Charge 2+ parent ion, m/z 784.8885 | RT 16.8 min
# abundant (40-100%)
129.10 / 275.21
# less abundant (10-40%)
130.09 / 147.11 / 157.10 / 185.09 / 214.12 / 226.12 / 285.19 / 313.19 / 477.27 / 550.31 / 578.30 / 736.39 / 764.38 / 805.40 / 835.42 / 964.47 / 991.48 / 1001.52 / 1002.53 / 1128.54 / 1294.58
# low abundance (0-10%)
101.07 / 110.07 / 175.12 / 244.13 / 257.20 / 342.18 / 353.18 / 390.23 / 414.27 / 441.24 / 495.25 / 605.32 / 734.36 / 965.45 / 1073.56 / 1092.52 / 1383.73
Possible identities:
* VGGVQHWAEQSDKK (0.90)
Intensity explained: 85%
Bonds covered: 12 of 13
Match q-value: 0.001
Ion assignments: 147.11 -> y1, 275.21 -> y2, 390.23 -> y3, 477.27 -> y4, 605.32 -> y5, 734.36 -> y6, 805.40 -> y7, 991.48 -> y8, 1128.54 -> y9, 157.10 -> b2, 214.12 -> b3, 313.19 -> b4, 441.24 -> b5, 578.30 -> b6, 764.38 -> b7, 835.42 -> b8, 964.47 -> b9, 1092.52 -> b10, 1294.58 -> b12, 130.09 -> y1-NH3, 257.20 -> y2-H2O, 129.10 -> a2, 285.19 -> a4, 550.31 -> a6, 736.39 -> a7, 244.13 -> int DK, 342.18 -> int GGVQ, 101.07 -> imm. Q, 110.07 -> imm. H

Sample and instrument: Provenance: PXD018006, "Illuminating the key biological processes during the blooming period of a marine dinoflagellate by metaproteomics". The sample was sourced from Prorocentrum donghaiense. Recorded for this sample: material: cells (field phytoplankton); setting: coastal sea, dinoflagellate bloom area; extract: tryptic peptides, high-pH reversed-phase fraction. Enzyme used for proteolysis: trypsin. Measured on Q Exactive HF (HCD).